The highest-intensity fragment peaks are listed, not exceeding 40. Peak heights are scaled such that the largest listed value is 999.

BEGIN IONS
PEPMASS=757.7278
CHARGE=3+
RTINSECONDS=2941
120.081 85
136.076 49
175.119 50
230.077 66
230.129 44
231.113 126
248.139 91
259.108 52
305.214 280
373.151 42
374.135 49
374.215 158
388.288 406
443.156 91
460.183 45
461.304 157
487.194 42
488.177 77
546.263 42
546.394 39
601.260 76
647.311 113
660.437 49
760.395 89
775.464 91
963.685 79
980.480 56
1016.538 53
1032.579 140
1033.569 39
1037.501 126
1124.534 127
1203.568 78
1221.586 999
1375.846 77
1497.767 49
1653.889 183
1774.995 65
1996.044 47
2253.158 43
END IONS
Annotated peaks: 175.119 y1 +R, 374.215 y3 +QA, 546.263 y5 +GD, 647.311 y6 +T, 760.395 y7 +I, 980.480 y9 +GY, 1037.501 y10 +G, 1124.534 y11 +S, 1221.586 y12 +P, 1653.889 y13 +K(+304.21), 1996.044 y16 +DNL, 1203.568 y12-18, 259.108 b2-17, 373.151 b3-18, 374.135 b3-17, 487.194 b4-18, 488.177 b4-17, 601.260 b5-17, 1032.579 b6-18, 1033.569 b6-17, 248.139 a2, 230.077 int. DN, 546.394 int. LK(+304.21), 660.437 int. NLK(+304.21), 775.464 int. DNLK(+304.21), 120.081 immonium F, 136.076 immonium Y, 305.214 cleaved tag
Hits:
- QFDNLK(+304.21)PSGGYITGDQAR, secure
Mods: a TMTpro tag on K6; Calculated mass: 2270.1616 Da; Precursor error: -0.0 ppm; Intensity explained: 73%; Cleavages seen: 11 of 17; Neutral mass: 2270.162 Da; Order taken from the database: Q1-F2, D3-L5, G10-Y11, G14-D15, Q16-A17

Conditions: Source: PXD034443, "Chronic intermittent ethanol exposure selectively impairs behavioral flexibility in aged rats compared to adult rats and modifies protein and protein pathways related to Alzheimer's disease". Taxonomy: Rattus norvegicus. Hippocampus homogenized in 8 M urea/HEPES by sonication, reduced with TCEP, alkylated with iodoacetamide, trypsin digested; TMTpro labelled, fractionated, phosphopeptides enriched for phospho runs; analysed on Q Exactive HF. Recorded for this sample: material: hippocampus; time: young adult (8 weeks old at start); tmt mix: ethanol gavage and water gavage rats; fraction: 21. The protein sample was treated with trypsin for digestion. The experiment used Q Exactive HF as its mass spectrometer.